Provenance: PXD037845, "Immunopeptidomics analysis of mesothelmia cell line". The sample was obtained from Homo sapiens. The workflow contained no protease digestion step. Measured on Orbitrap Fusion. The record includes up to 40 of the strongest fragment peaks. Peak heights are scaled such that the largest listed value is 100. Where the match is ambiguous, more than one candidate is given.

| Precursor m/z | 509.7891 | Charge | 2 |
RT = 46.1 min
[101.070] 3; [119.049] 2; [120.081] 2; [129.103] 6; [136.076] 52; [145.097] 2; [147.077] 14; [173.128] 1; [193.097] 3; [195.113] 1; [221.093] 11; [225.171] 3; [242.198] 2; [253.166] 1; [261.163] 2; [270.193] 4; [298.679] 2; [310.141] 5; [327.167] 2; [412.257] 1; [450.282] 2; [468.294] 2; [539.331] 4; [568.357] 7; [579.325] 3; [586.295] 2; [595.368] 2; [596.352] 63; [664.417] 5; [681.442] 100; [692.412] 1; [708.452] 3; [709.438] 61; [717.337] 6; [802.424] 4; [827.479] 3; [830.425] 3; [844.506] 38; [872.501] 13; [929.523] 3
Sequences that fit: {"RIPTAGIYGA": 0.99}
Modifications: none | Calculated mass: 1017.5607 Da | Precursor error: +2.9 ppm | Share of listed intensity explained: 89% | Bond coverage: 7 of 9 | From protein: RNA-binding protein 47 (RBM47, A0AV96)
Identified fragments:
  136.076 Imm-Y
  147.077 y(2)
  193.097 int. YG-CO
  221.093 int. YG
  242.198 a(2)
  253.166 b(2)-NH3
  261.163 b(5)-H2O^2+
  270.193 b(2)
  298.679 b(6)^2+
  310.141 y(3)
  327.167 int. PTAG
  450.282 b(4)-H2O
  468.294 b(4)
  539.331 b(5)
  568.357 a(6)
  579.325 b(6)-NH3
  596.352 b(6)
  681.442 a(7)
  692.412 b(7)-NH3
  709.438 b(7)
  844.506 a(8)
  872.501 b(8)
  929.523 b(9)